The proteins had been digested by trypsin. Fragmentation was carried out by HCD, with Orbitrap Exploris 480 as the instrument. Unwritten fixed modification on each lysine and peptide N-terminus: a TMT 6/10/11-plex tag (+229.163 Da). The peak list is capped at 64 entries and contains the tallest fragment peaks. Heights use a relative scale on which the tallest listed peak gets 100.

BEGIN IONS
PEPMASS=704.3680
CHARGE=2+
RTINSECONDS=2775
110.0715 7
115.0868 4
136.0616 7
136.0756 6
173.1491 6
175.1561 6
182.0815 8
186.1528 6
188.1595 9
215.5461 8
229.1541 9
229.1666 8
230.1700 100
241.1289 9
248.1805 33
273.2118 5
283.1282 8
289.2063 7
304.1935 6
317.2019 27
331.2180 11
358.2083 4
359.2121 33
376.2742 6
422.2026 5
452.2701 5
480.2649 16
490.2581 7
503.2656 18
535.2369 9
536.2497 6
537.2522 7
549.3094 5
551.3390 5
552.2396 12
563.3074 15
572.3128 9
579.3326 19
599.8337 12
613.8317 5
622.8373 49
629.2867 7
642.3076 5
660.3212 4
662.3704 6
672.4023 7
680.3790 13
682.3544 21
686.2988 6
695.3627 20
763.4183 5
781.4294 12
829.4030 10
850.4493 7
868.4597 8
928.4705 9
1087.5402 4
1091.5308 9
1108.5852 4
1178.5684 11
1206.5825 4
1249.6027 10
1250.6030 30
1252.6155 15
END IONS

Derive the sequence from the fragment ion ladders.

The 2+ precursor at m/z 704.3680 corresponds to a neutral mass of 1406.721 Da.

y series from the C-terminal end, starting value H2O + H+ (19.018):
y1 182.0815: +163.0637 = Y
y2 283.1282: +101.0467 = T
y 829.4030: +546.2748 = a gap, left open
y 928.4705: +99.0675 = V
y 1091.5308: +163.0603 = Y
End of the y ladder to MH+: 316.20 = S with the terminal +229.16

b ions: N-terminus first, starting mass one proton (1.007):
b1 317.2019: +316.1946 = S with the terminal +229.16
b2 480.2649: +163.0630 = Y
b3 579.3326: +99.0677 = V
b4 680.3790: +101.0464 = T
b5 781.4294: +101.0504 = T
b6 868.4597: +87.0303 = S

Given the precursor mass, the b ion at 868.4597 and the y ion at 283.1282 break bonds that are 257.15 apart: a gap that fits R + T (order open)

These steps get as far as SYVTTS<gap 257.15>TY, leaving the gaps open.

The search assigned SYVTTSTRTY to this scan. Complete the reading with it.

TR weighs 257.149, for the gap of 257.15.
The whole peptide comes to 1406.724 Da, against 1406.721 measured.

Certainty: high
Peak labels: 182.08 is y1 +Y, 283.13 is y2 +T, 829.40 is y7, 928.47 is y8 +V, 1091.53 is y9 +Y, 317.20 is b1 +S, 480.26 is b2 +Y, 579.33 is b3 +V, 680.38 is b4 +T, 781.43 is b5 +T, 868.46 is b6 +S, 563.31 is b8^2 +TR, 613.83 is b9^2 +T, 422.20 is y3-NH3, 662.37 is b4-H2O, 763.42 is b5-H2O, 850.45 is b6-H2O, 1108.59 is b8-NH3, 289.21 is a1, 452.27 is a2, 551.34 is a3, 695.36 is precursor-H2O^2, 136.08 is Y immonium, 230.17 is intact tag